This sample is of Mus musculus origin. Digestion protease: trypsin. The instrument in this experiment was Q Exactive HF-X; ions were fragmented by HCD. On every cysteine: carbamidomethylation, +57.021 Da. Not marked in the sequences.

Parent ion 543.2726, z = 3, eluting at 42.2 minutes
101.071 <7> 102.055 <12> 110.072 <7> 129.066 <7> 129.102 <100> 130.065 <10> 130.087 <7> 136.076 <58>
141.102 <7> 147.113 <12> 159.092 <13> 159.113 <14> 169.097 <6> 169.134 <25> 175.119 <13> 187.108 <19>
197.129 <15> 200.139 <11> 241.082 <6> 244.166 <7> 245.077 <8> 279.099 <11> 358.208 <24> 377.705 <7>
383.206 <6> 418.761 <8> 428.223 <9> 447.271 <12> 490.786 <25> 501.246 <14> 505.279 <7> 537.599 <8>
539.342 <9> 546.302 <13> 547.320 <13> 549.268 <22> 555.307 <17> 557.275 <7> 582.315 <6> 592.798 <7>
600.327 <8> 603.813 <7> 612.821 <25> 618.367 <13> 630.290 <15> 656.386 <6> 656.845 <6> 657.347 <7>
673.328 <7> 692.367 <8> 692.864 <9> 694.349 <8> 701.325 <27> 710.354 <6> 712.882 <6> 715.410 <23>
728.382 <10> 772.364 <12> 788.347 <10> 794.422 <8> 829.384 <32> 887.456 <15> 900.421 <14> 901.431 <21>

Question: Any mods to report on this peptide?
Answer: Negative.

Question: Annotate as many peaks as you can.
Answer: {"y1": 175.119, "y3": 501.246, "y4": 630.290, "y5": 701.325, "y6": 772.364, "y7": 829.384, "y8": 900.421, "b4": 600.327, "b5": 728.382, "b4-H2O": 582.315, "parent-NH3³⁺": 537.599, "Imm-Q": 101.071, "Imm-E": 102.055, "Imm-Y": 136.076, "Imm-W": 159.092}

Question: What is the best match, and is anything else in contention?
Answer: RKWEQAGAAEYYR [confident]

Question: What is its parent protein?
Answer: H-2 class I histocompatibility antigen, Q10 alpha chain (H2-Q10, P01898), residues 169 to 181 (shared; other genes: 2).

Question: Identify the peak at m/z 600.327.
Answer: m/z 600.327 = b4; the first 4 residues (RKWE), charge 1+.

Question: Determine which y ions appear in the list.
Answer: y1, y3, y4, y5, y6, y7 and y8.

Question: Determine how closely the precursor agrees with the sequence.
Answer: The theoretical m/z is 543.2707, which gives an error of +3.5 ppm.